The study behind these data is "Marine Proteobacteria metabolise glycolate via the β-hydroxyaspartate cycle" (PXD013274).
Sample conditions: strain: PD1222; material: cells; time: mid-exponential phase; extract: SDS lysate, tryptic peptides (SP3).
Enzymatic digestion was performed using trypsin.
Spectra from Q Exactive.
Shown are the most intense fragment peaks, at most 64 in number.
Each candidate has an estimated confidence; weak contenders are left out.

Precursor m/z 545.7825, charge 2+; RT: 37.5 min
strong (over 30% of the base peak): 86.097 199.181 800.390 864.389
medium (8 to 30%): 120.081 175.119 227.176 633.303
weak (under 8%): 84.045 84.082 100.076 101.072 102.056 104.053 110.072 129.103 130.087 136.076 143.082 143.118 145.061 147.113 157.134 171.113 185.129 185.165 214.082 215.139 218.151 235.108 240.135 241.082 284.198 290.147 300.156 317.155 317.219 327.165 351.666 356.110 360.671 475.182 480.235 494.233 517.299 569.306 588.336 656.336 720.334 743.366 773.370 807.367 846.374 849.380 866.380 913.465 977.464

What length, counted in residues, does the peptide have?
Residue count: 10.

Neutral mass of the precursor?
In daltons, 1089.550, from (m/z − 1.00728) × 2.

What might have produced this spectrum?
LIGSSPVM(ox)DR (confidence 99%)

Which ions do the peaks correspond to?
{"imm. L/I": 86.097, "a(2)": 199.181, "y(8)": 864.389, "y(8)-CH4SO": 800.390, "b(2)": 227.176, "y(5)": 633.303, "y(1)": 175.119, "y(5)-CH4SO": 569.306, "y(6)": 720.334, "int(IG)": 171.113, "y(6)-CH4SO": 656.336, "y(5)++": 317.155, "y(7)": 807.367, "b(3)": 284.198, "y(7)-CH4SO": 743.366, "y(8)-H2O": 846.374, "int(IG-CO)": 143.118, "y(9)": 977.464, "y(6)-H2O++": 351.666, "y(6)++": 360.671, "imm. M": 104.053, "int(GS)": 145.061, "y(9)-H2O++": 480.235, "y(2)": 290.147}

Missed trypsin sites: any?
None present.

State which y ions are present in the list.
y1, y2, y5, y6, y7, y8 and y9.